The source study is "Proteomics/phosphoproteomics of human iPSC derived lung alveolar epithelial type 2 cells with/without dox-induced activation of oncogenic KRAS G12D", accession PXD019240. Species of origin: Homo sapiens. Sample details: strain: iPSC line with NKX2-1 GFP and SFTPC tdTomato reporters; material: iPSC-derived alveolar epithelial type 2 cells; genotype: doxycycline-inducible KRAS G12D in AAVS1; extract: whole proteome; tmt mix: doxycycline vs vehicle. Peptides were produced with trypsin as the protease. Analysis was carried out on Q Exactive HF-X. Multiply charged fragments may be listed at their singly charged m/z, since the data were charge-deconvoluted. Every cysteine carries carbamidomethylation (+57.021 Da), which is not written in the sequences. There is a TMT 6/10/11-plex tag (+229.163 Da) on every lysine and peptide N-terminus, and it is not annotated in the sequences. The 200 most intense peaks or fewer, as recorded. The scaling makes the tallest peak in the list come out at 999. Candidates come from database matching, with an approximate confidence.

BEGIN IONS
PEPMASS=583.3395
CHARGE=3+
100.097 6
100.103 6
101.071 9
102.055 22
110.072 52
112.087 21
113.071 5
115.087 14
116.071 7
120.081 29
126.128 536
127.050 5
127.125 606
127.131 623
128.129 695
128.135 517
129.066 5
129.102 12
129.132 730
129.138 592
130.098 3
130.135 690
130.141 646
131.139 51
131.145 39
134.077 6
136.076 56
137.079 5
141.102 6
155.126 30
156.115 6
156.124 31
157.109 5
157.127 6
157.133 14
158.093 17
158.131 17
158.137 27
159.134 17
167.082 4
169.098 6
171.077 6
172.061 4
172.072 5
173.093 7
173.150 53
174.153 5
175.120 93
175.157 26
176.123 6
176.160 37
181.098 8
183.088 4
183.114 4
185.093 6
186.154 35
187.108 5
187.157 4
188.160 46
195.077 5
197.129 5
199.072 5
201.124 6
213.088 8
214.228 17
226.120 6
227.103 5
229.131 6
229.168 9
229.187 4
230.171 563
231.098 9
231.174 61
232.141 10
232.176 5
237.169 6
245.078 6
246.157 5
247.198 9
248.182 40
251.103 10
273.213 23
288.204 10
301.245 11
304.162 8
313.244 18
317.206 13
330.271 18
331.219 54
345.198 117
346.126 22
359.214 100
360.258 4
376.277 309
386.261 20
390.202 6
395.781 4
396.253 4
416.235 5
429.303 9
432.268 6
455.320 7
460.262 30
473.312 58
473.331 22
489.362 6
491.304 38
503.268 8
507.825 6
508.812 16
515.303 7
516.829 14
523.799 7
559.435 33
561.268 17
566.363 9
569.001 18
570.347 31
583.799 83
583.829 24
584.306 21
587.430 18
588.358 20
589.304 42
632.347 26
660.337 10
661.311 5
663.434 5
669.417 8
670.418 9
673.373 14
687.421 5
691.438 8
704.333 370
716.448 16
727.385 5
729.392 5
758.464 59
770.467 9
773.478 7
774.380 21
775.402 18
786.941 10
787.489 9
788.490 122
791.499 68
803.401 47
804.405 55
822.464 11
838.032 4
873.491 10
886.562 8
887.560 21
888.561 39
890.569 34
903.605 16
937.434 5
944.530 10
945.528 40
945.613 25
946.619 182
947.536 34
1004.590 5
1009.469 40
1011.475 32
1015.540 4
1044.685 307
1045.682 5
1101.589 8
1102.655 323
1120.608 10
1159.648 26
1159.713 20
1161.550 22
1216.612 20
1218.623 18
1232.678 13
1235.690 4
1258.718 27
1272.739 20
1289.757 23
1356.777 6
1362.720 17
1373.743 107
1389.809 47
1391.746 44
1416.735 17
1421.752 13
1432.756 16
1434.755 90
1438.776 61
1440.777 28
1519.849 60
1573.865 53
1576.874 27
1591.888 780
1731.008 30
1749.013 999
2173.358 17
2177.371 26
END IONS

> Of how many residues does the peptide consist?
Residue count: 9.

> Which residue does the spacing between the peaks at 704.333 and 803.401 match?
The interval measures 99.068 and matches valine (V), residue mass 99.068.

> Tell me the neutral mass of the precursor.
Applying (m/z − 1.00728) × 3 yields 1746.997 Da.

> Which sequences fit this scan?
ETEDVPKDK
Match probability: 98%
Lower-ranked matches: none

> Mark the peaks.
102.055 -> immonium E; 126.128 -> tag reporter; 127.125 -> tag reporter; 127.131 -> tag reporter; 128.129 -> tag reporter; 128.135 -> tag reporter; 129.132 -> tag reporter; 129.138 -> tag reporter; 130.135 -> tag reporter; 130.141 -> tag reporter; 131.139 -> tag reporter; 131.145 -> tag reporter; 230.171 -> cleaved tag; 231.174 -> cleaved tag iso1; 232.176 -> cleaved tag iso2; 246.157 -> y2++; 331.219 -> a1; 346.126 -> int(TED); 359.214 -> b1; 376.277 -> y1; 432.268 -> a2; 460.262 -> b2; 473.312 -> y4++; 491.304 -> y2; 570.347 -> int(PKD); 589.304 -> b3; 669.417 -> int(DVPK); 704.333 -> b4; 775.402 -> a5; 803.401 -> b5; 945.613 -> y4; 1044.685 -> y5; 1045.682 -> y5 iso1; 1159.713 -> y6; 1389.809 -> y8

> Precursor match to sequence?
m/z calculated: 583.3397. Resulting error: -0.3 ppm.

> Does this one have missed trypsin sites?
The chain stayed uncut after K7, which makes 1.

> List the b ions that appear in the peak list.
b1, b2, b3, b4 and b5.

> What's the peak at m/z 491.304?
The annotation at m/z 491.304 is y2, which stands for the last 2 residues (DK), charge 1+.